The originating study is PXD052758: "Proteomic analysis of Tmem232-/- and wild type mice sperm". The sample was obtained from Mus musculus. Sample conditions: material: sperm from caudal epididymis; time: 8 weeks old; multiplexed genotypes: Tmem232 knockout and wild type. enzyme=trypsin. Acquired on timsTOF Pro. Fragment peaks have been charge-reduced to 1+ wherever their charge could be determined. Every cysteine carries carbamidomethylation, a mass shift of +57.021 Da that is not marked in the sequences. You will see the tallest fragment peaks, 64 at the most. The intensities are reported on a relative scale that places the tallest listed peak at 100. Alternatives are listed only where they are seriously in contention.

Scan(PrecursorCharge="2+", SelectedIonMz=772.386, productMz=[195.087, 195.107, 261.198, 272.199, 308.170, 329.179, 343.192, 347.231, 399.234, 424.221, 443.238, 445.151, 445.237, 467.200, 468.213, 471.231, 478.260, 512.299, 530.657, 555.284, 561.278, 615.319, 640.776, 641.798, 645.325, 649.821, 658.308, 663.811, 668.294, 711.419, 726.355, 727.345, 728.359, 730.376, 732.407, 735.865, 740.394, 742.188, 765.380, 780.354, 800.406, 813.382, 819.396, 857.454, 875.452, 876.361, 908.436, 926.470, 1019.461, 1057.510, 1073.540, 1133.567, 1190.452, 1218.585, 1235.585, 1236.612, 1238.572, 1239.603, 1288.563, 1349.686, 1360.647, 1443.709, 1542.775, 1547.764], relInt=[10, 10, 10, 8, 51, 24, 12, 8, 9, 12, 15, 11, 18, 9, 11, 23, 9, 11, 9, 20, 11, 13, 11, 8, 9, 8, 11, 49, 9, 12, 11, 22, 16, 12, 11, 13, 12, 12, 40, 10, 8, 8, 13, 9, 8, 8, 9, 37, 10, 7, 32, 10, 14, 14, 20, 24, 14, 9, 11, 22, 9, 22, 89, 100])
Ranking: {"GHLYFLSGNHAEAK": "99%"}
PTMs: none | Molecular formula: C70H102N20O20 | Intensity explained: 34% | Backbone bonds with an ion: 9 of 13 | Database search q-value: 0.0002 | Taxon: Mus musculus | Observed mass: 1542.757 Da | Residues the ladder does not order: G1-H2, H10-E12, A13-K14
Peaks accounted for: 195.087 is b(2), 308.170 is b(3), 329.179 is y(3)-H2O, 424.221 is int. LYF, 443.238 is a(4), 471.231 is b(4), 555.284 is y(5), 663.811 is b(12)^2, 726.355 is y(7), 800.406 is b(7)-H2O, 813.382 is y(8), 875.452 is b(8), 926.470 is y(9), 1073.540 is y(10), 1218.585 is y(11)-H2O, 1236.612 is y(11), 1349.686 is y(12)